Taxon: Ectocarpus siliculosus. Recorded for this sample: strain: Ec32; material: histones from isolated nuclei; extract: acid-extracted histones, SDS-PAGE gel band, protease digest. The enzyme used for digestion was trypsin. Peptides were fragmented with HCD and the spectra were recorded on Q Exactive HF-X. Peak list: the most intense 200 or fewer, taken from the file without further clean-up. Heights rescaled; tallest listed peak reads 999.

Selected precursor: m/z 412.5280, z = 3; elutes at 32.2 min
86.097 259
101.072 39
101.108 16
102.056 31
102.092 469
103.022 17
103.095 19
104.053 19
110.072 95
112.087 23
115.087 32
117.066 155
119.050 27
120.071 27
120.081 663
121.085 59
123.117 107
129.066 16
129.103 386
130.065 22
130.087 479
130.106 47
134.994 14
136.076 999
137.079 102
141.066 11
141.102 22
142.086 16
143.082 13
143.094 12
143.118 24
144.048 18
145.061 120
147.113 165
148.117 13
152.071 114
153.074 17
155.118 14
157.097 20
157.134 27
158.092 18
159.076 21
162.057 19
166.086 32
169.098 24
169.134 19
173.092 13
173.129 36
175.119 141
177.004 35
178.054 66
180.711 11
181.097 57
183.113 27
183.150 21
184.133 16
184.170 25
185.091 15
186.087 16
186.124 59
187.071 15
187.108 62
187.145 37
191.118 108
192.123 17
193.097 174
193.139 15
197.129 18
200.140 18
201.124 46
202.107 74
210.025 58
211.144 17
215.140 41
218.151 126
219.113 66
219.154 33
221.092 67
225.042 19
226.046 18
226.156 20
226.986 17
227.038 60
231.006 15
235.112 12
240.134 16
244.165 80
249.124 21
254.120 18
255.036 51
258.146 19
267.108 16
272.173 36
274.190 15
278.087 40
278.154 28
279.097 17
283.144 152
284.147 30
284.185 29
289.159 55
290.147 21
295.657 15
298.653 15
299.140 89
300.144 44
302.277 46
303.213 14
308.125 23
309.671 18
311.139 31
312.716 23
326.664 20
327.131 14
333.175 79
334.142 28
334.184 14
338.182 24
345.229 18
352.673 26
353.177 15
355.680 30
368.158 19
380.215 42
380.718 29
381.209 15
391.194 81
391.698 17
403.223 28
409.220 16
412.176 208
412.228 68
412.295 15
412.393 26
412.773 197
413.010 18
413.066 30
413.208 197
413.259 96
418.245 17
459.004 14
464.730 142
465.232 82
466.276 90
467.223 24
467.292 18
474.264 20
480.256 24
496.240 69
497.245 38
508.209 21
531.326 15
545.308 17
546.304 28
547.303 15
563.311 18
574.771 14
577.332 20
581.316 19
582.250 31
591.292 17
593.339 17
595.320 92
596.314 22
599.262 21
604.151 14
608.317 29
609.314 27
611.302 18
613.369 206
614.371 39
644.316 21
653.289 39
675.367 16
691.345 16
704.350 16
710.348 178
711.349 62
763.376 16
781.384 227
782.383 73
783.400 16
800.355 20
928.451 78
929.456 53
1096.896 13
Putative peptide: SGYFADEYRK
Confidence in the match: high, 99%
Modifications: none | Calculated monoisotopic mass: 1234.5619 Da | Share of listed intensity explained: 48% | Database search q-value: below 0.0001 | Protein: Uncharacterized protein (Esi_0177_0008, D7FN77) | Location: 25-34 | Observed mass: 1234.562 Da | Order not shown by the fragments: none
What each peak is: K immonium = 101.108; E immonium = 102.056; R-NH3 immonium = 112.087; a2 = 117.066; F immonium = 120.081; F immonium M+1 = 121.085; y1-H2O = 129.103; y1-NH3 = 130.087; y1-H2O M+1 = 130.106; Y immonium = 136.076; Y immonium M+1 = 137.079; b2 = 145.061; y1 = 147.113; y1 M+1 = 148.117; internal-AD-CO = 159.076; internal-AD = 187.071; internal-FA-CO = 191.118; internal-FA-CO M+1 = 192.123; internal-GY-CO = 193.097; internal-FA = 219.113; internal-GY = 221.092; internal-YF-CO = 283.144; internal-YF-CO M+1 = 284.147; y4-H2O^2 = 289.159; y2 = 303.213; b3 = 308.125; internal-YF = 311.139; internal-FAD = 334.142; y5^2 = 355.680; internal-GYF = 368.158; y6^2 = 391.194; y6^2 M+1 = 391.698; y7^2 = 464.730; y7^2 M+1 = 465.232; y3 = 466.276; y9^2 = 574.771; y4 = 595.320; y5 = 710.348; y5 M+1 = 711.349; y6-H2O = 763.376; y6 = 781.384; y6 M+1 = 782.383; y7 = 928.451; y7 M+1 = 929.456